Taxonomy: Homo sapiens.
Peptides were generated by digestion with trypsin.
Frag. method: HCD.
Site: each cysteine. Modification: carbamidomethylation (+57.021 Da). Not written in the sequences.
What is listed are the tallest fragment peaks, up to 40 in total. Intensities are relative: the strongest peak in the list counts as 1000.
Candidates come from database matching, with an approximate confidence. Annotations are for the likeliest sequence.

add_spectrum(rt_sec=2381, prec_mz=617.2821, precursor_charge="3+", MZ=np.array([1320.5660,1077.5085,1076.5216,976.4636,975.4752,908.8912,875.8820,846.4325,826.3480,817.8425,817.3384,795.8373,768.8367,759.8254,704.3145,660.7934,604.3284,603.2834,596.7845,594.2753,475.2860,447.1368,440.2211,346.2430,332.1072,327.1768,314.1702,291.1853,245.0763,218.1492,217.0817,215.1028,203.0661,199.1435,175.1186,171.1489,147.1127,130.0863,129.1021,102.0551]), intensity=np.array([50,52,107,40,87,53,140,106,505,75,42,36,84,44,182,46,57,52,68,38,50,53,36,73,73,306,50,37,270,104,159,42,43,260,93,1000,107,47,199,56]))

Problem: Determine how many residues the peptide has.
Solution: 16 residues in total.

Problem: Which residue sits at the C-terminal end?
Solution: Lysine, written K.

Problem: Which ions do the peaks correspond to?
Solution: 171.1489 = a2 | 826.3480 = y14^2 | 245.0763 = int(DE) | 199.1435 = b2 | 129.1021 = y1-H2O | 704.3145 = y12^2 | 217.0817 = int(ES) | 875.8820 = y15^2 | 147.1127 = y1 | 1076.5216 = y9 | 846.4325 = y7 | 218.1492 = y2 | 975.4752 = y8 | 768.8367 = y13^2 | 817.8425 = y14-NH3^2 | 332.1072 = int(DES) | 346.2430 = y3 | 604.3284 = y5 | 102.0551 = imm(E) | 447.1368 = int(DESD) | 603.2834 = y10^2 | 314.1702 = b3 | 475.2860 = y4 | 130.0863 = y1-NH3 | 660.7934 = y11^2 | 759.8254 = y13-H2O^2 | 203.0661 = int(SD) | 817.3384 = y14-H2O^2 | 215.1028 = int(VD) | 594.2753 = y10-H2O^2

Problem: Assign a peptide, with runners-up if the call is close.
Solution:
  VVDESDETENQEEKAK	0.99

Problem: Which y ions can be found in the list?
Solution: y1, y2, y3, y4, y5, y7, y8, y9, y10, y11, y12, y13, y14 and y15.